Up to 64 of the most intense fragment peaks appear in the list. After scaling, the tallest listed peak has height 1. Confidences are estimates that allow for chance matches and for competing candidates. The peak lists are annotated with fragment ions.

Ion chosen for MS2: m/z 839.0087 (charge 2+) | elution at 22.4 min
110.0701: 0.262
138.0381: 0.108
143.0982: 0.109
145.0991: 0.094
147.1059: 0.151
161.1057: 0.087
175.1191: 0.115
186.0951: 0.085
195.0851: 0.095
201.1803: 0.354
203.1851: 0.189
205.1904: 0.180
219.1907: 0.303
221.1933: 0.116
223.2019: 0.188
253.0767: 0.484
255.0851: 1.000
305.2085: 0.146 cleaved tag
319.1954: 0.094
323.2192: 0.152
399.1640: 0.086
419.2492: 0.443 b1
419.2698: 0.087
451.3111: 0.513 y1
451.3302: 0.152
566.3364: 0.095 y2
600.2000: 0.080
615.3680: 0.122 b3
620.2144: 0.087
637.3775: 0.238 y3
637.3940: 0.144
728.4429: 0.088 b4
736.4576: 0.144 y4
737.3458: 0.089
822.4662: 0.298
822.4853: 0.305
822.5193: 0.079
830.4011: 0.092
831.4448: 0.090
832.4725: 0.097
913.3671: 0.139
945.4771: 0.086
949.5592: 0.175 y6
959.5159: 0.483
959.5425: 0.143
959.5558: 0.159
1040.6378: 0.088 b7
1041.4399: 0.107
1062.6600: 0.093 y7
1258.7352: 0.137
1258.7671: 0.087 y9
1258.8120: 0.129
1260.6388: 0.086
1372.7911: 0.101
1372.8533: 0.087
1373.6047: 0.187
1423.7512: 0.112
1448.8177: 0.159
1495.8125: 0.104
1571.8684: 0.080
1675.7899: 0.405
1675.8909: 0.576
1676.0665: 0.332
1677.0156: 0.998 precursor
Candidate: (itraq8)-NPVLNVVADK(itraq8)
Match confidence: very strong
Modifications: an iTRAQ 8-plex tag on the N-terminus and an iTRAQ 8-plex tag on K10; Theoretical neutral mass: 1676.0082 Da; Mass error: -3.2 ppm; Backbone bonds with an ion: 7 of 9; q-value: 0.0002; Neutral mass: 1676.003 Da; Residues whose order the peaks leave open: P2-V3, N5-V6

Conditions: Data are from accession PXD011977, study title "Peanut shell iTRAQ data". This one is from Arachis hypogaea. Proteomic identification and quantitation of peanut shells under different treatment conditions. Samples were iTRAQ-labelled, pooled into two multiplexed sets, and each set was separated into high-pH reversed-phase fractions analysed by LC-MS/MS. Cleaved with trypsin. Data were collected on TripleTOF 5600.